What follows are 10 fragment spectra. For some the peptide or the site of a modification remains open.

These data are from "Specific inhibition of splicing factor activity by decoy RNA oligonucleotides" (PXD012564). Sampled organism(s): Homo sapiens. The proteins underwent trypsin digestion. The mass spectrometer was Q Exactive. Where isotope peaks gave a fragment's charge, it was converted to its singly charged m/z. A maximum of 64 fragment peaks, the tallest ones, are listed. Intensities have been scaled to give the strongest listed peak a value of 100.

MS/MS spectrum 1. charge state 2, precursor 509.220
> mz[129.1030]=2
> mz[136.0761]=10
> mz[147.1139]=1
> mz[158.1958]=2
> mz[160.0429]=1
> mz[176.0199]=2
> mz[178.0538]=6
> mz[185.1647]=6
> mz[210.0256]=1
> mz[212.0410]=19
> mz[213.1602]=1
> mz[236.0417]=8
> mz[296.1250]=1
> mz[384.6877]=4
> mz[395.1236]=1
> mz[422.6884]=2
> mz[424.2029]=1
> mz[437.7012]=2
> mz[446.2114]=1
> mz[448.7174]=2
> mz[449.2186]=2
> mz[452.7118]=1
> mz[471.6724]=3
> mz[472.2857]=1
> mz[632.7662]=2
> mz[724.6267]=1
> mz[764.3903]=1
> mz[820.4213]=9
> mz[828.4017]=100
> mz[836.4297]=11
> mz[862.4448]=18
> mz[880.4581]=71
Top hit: (ac)-MC(cam)RM(ox)SFK (toss-up, 50%); or (ac)-M(ox)C(cam)RMSFK (long shot, 10%); or something unlisted (toss-up, 40%)
Fragment annotation under the best match: 422.6884: y6++, 129.1030: y1-H2O+, 147.1139: y1+

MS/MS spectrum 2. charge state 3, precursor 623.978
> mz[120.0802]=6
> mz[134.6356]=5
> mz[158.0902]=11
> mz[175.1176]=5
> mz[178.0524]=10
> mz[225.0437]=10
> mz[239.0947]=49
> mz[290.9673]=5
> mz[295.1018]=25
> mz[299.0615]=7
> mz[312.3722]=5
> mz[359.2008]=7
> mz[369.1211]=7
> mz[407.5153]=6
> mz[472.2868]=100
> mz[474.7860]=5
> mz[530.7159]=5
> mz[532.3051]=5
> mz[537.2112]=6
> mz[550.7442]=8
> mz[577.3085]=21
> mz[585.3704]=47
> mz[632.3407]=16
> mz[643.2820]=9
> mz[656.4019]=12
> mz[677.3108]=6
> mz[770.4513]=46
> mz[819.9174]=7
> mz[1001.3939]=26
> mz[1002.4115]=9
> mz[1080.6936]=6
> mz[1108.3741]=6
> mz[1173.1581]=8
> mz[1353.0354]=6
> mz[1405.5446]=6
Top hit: SGQGFHGNSEVNAILSPR (very likely, 90%)
Chemical formula: C79H124N26O27 | Theoretical neutral mass: 1868.9129 Da | Residues whose order the peaks leave open: S1-E10, S16-P17
Fragment annotation: 472.2868: y4+, 585.3704: y5+, 770.4513: y7+, 1001.3939: b10+, 656.4019: y6+, 158.0902: y1-NH3+, 643.2820: b13++, 550.7442: b11++, 359.2008: y3+, 120.0802: F immonium, 175.1176: y1+

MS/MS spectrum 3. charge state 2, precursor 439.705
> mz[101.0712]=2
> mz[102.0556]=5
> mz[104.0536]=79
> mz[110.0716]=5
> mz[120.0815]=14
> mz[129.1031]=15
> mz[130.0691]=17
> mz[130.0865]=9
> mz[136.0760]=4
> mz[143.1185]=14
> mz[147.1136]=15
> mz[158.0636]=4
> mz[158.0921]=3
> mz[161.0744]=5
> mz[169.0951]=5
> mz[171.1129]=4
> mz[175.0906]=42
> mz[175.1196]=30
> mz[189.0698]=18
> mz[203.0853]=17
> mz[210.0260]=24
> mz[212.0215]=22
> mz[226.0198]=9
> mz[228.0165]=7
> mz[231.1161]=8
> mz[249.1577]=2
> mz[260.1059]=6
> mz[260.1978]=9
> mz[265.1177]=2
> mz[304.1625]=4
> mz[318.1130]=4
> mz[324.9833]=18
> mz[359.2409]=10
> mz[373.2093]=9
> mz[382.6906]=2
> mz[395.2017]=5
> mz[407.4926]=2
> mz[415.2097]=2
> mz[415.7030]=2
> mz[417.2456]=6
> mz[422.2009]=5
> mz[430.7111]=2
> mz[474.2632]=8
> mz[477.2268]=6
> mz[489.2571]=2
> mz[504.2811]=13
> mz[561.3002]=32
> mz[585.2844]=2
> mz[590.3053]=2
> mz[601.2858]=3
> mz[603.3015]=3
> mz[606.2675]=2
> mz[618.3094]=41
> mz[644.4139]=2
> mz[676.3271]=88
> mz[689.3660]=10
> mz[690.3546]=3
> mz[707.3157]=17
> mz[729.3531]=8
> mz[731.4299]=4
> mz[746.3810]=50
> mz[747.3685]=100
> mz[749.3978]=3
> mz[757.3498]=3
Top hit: GMEGSLER (likely, 70%); or MGEGSLER (long shot, 30%)
Fragment annotation under the best match: 104.0536: M immonium, 561.3002: y5+, 175.1196: y1+, 189.0698: b2+, 504.2811: y4+, 417.2456: y3+, 161.0744: a2+, 102.0556: E immonium, 304.1625: y2+, 318.1130: b3+, 158.0921: y1-NH3+

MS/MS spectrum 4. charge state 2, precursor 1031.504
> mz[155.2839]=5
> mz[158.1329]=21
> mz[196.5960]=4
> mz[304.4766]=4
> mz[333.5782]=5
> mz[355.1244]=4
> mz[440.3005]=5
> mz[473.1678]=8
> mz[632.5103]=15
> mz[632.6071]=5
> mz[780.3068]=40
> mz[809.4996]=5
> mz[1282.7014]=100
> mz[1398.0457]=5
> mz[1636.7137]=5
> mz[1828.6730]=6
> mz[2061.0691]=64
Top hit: RLAVPTEVSTEVPEMDTST (toss-up, 60%); or something unlisted (toss-up, 40%)
Fragment annotation: 1282.7014: b12+, 780.3068: y7+, 473.1678: internal PEMD, 440.3005: b4+

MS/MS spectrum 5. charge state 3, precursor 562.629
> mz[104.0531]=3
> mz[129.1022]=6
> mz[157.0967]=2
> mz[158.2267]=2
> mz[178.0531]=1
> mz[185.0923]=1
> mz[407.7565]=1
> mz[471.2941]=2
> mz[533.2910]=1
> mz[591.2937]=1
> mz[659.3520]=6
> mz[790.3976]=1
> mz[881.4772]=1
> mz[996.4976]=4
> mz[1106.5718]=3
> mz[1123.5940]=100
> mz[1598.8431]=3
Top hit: SPQVKPASTMGMGPLGK (very likely, 90%)
Chemical formula: C72H124N20O22S2 | Theoretical neutral mass: 1684.8640 Da | Residues whose order the peaks leave open: Q3-T9, G11-M12, G13-K17
Fragment annotation: 659.3520: y7+, 129.1022: y1-H2O+, 104.0531: M immonium, 1598.8431: y16+, 471.2941: y5+, 157.0967: a2+, 790.3976: y8+, 185.0923: b2+

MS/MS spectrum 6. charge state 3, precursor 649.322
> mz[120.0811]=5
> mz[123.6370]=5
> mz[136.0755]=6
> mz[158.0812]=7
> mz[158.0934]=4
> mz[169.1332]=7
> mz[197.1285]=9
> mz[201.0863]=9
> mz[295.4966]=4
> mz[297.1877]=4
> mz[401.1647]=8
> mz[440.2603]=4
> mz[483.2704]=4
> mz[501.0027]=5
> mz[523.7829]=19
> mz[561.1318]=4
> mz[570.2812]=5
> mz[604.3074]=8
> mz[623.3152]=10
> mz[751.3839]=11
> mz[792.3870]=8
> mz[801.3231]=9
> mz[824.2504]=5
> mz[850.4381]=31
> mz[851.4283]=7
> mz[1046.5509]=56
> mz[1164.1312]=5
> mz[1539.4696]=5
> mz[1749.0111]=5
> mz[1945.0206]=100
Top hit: EAAEAEAEVPVVQYVGER (very likely, 90%)
Chemical formula: C84H132N22O31 | Theoretical neutral mass: 1944.9429 Da | Residues whose order the peaks leave open: E1-A2, A3-E4, A5-E8, P10-V11, V12-Q13, Y14-R18
Fragment annotation: 1046.5509: y9+, 850.4381: y7+, 523.7829: y9++, 623.3152: y5+, 197.1285: internal VP, 201.0863: b2+, 801.3231: b8+, 401.1647: b4+, 169.1332: internal VP-CO, 136.0755: Y immonium, 158.0934: y1-NH3+

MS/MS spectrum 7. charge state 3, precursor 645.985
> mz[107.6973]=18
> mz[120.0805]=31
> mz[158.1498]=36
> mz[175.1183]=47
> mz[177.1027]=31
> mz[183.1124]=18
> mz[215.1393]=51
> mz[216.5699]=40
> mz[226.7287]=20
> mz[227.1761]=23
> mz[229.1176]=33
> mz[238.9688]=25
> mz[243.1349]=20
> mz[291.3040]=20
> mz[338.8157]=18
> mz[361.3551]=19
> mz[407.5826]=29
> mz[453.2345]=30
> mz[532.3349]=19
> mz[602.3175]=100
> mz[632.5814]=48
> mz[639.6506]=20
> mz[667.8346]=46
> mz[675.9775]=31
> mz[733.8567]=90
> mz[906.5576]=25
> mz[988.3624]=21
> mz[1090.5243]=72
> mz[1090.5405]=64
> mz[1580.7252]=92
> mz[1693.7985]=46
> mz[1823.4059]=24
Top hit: ELLDMMIAEEESLKER (very likely, 90%)
Chemical formula: C81H138N20O30S2 | Theoretical neutral mass: 1934.9329 Da | Residues whose order the peaks leave open: E1-L2, D4-M5, A8-E15
Fragment annotation: 602.3175: y10++, 1580.7252: y13+, 1090.5405: y9+, 215.1393: a2+, 175.1183: y1+, 667.8346: y11++, 1693.7985: y14+, 229.1176: internal LD, 453.2345: b4-H2O+, 227.1761: internal LL, 243.1349: b2+

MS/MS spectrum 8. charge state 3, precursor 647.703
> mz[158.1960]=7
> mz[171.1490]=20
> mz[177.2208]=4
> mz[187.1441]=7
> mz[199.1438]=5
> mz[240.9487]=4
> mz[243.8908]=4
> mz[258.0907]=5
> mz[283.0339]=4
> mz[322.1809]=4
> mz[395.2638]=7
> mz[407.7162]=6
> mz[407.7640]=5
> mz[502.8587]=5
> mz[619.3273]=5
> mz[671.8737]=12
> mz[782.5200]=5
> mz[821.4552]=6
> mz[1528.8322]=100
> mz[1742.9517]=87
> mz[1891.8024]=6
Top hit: VVTLWYRPPELLLGER (very likely, 90%)
Chemical formula: C92H145N23O23 | Theoretical neutral mass: 1940.0884 Da | Residues whose order the peaks leave open: Y6-R16
Fragment annotation: 1528.8322: y12+, 1742.9517: y14+, 171.1490: a2+, 671.8737: y11++, 395.2638: b4-H2O+, 821.4552: y13++, 199.1438: b2+

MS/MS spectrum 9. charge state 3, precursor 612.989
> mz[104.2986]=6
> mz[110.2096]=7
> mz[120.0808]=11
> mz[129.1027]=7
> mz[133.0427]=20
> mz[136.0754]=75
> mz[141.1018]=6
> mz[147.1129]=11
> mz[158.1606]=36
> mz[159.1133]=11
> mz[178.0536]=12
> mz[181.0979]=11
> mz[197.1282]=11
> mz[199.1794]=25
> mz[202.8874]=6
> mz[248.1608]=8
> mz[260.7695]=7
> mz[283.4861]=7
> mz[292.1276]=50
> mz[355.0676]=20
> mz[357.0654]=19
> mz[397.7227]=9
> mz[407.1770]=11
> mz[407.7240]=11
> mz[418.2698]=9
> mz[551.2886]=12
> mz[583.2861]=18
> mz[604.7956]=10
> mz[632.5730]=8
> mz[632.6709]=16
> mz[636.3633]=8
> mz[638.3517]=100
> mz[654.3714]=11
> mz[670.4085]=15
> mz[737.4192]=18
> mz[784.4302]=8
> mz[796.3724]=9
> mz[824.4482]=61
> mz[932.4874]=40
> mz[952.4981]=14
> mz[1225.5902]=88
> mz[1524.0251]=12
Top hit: LPAVSSVAC(cam)GASVGYAVTK (very likely, 90%)
Chemical formula: C80H133N21O26S | Theoretical neutral mass: 1835.9451 Da | Residues whose order the peaks leave open: L1-V7, A8-C9, G10-A11, G14-Y15, A16-V17
Fragment annotation: 638.3517: y6+, 136.0754: Y immonium, 824.4482: y8+, 292.1276: internal GYA, 133.0427: C(cam) immonium, 737.4192: y7+, 583.2861: y12-H2O++, 952.4981: y10+, 654.3714: b7+, 147.1129: y1+, 418.2698: y4+, 248.1608: y2+, 636.3633: b7-H2O+, 129.1027: y1-H2O+

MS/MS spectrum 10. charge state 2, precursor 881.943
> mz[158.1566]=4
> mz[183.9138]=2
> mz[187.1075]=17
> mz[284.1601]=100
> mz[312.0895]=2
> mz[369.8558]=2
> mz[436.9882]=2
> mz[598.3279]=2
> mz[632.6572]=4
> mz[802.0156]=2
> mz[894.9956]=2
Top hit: SVPENLLKC(cam)FGEQNK (toss-up, 50%); or something unlisted (toss-up, 50%)
Fragment annotation: 284.1601: b3+, 187.1075: b2+